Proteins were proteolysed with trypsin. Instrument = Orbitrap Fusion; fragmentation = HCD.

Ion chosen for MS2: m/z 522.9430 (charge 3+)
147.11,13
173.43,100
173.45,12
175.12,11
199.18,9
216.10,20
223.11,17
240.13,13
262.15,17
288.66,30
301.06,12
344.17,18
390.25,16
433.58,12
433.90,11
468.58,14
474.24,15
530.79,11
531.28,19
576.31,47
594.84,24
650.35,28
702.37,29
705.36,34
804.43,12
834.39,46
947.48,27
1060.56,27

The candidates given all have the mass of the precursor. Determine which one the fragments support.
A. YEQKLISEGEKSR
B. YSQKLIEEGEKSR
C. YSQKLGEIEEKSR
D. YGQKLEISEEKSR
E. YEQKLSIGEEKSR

Answer: B (YSQKLIEEGEKSR).

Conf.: 99%
Peak assignments: [(576.31, "y5"), (834.39, "y7"), (705.36, "y6"), (288.66, "y5++"), (702.37, "y12++"), (650.35, "y11-NH3++"), (947.48, "y8"), (1060.56, "y9"), (594.84, "y10++"), (216.10, "int(SQ)"), (344.17, "y6-H2O++"), (223.11, "a2"), (262.15, "y2"), (390.25, "y3"), (474.24, "y8++"), (175.12, "y1"), (530.79, "y9++")]